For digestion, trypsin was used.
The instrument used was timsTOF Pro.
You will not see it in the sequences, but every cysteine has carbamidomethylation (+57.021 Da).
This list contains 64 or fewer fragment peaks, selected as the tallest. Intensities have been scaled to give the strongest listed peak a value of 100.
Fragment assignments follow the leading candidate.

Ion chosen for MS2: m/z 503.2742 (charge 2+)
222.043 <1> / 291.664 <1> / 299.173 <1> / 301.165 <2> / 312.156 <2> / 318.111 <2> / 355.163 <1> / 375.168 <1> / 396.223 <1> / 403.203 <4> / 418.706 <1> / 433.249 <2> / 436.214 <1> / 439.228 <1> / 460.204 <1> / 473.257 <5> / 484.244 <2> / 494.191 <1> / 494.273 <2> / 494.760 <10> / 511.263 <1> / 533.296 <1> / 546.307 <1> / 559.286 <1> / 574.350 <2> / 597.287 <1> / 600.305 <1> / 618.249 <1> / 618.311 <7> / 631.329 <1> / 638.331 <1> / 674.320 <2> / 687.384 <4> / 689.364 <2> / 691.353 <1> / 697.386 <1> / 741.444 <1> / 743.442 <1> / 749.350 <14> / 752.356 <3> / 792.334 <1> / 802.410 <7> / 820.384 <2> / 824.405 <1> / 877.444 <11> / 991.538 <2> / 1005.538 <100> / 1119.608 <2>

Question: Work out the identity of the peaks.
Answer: 618.311 (y6+), 749.350 (y7+ +M), 877.444 (y8+ +K), 439.228 (y8++), 687.384 (b6+), 802.410 (b7+ +D), 600.305 (y6-H2O+), 494.273 (precursor-H2O++), 494.760 (precursor-NH3++), 1005.538 (precursor+), 318.111 (int MDA), 375.168 (int KMD)

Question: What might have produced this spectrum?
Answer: KKMDAIDGK [high]

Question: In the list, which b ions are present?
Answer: b6 and b7.

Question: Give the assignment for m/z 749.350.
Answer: The peak at m/z 749.350 belongs to y7+, i.e. the last 7 residues (MDAIDGK), charge 1+.

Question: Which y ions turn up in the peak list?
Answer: y6, y7 and y8.